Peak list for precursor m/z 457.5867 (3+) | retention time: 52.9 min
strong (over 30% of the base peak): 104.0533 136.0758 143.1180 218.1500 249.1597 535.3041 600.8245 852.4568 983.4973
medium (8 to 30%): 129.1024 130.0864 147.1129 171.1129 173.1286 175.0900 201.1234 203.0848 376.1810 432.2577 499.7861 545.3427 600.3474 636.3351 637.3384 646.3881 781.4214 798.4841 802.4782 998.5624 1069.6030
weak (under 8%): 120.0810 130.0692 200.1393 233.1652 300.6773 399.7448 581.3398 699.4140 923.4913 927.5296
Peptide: GLMAAEVRPLDAK (near certain)
Modifications: none
Monoisotopic mass: 1369.7388 Da
Error: -0.4 ppm
Explained intensity: 61%
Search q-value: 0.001
Stretches of unproven order: G1-L2, R8-D11
Fragment ions:
  104.0533 imm. M
  129.1024 y1-H2O
  130.0864 y1-NH3
  143.1180 a2
  147.1129 y1
  171.1129 b2
  175.0900 MA-CO internal
  200.1393 y2-H2O
  201.1234 y2-NH3
  203.0848 MA internal
  218.1500 y2
  399.7448 y7^2
  499.7861 y9^2
  535.3041 y10^2
  600.8245 y11^2
  699.4140 y6
  798.4841 y7
  927.5296 y8
  998.5624 y9
  1069.6030 y10

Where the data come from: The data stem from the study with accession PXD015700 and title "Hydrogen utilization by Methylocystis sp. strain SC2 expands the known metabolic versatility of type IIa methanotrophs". This one is from Methylocystis hydrogenophila. The sample: strain: SC2; material: cells. Proteins were proteolysed with trypsin. Which instrument? Q Exactive.